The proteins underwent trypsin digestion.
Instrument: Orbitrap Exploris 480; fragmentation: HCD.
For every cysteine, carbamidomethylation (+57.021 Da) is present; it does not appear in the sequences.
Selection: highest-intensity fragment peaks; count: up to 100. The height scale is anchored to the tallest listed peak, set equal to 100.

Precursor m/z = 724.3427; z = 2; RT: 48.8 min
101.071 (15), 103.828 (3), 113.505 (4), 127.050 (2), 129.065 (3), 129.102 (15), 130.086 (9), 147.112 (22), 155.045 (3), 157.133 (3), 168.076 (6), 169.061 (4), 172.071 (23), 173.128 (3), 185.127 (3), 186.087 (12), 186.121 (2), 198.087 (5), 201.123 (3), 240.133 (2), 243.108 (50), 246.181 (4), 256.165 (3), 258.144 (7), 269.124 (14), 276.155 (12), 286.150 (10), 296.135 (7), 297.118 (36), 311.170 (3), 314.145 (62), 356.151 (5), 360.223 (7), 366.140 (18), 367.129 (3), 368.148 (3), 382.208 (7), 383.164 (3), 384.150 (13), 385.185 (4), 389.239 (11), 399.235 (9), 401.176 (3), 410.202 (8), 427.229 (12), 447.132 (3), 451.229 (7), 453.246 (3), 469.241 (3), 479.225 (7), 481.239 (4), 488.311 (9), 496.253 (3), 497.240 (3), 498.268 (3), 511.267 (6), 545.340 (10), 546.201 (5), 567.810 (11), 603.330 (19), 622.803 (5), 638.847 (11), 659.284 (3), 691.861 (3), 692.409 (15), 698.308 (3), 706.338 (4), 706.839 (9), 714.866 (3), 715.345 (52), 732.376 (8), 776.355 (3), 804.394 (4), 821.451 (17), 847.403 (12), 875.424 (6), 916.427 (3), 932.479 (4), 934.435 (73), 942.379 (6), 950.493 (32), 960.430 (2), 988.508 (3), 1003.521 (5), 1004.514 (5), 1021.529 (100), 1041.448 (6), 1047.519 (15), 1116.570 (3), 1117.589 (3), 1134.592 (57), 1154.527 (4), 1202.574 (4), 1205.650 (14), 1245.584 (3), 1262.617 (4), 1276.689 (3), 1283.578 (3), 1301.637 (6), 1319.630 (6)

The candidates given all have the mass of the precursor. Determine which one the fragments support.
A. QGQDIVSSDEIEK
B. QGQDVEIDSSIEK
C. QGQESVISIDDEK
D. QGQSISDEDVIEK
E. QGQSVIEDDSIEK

Answer: D
Looking at matched b and y ions, we get 7 for A, 7 for B, 8 for C, 14 for D and 10 for E.

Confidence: probable
Peak annotations:
147.112 → y1
276.155 → y2
389.239 → y3
488.311 → y4
603.330 → y5
732.376 → y6
847.403 → y7
934.435 → y8
1047.519 → y9
1262.617 → y11
1319.630 → y12
186.087 → b2
314.145 → b3
401.176 → b4
129.102 → y1-H2O
130.086 → y1-NH3
258.144 → y2-H2O
916.427 → y8-H2O
1245.584 → y11-NH3
622.803 → y11-H2O++
168.076 → b2-H2O
169.061 → b2-NH3
296.135 → b3-H2O
297.118 → b3-NH3
383.164 → b4-H2O
384.150 → b4-NH3
496.253 → b5-H2O
698.308 → b7-H2O
942.379 → b9-H2O
1041.448 → b10-H2O
1154.527 → b11-H2O
1283.578 → b12-H2O
101.071 → a1
286.150 → a3
715.345 → prec-H2O++
173.128 → int. SI-CO
201.123 → int. SI
447.132 → int. SDED
Another precursor seems to contribute: GNAAIAEEFGKNVK, 2+, precursor 724.38. Ions: b2 172.071, b3 243.108, y2 246.181, y3 360.223, b5 427.229, b6 498.268, y5 545.340, y6 692.409, y7 821.451, y8 950.493, y9 1021.529, b12 1202.574, y11 1205.650, y12 1276.689